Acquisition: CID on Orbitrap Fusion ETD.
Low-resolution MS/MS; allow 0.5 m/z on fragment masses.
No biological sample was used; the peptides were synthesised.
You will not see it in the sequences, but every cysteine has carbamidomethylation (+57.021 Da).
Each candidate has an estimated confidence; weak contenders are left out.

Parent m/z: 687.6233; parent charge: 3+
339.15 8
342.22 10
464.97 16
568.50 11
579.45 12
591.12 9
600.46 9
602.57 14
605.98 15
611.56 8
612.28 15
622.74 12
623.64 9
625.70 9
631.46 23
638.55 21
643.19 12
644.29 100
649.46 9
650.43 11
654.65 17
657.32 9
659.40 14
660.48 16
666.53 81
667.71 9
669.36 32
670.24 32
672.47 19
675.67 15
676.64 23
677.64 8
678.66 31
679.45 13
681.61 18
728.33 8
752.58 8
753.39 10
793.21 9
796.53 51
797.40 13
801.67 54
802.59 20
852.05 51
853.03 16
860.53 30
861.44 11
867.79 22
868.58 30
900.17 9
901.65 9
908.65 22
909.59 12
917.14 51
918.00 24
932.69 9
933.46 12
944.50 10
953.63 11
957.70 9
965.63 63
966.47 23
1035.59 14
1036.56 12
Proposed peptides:
1. MPLQSEEEFIEHCQM(ox)H: tentative
2. MPLQSEEEFLEHCQM(ox)H: tentative
Observed mass: 2059.848 Da
Annotated peaks, assuming the first: 644.29: y15³⁺ | 965.63: y15²⁺ | 796.53: y12²⁺ | 917.14: y14²⁺ | 860.53: y13²⁺ | 953.63: b15²⁺ | 944.50: b8 or b15-H2O²⁺ | 342.22: b3 | 591.12: y4 | 728.33: y5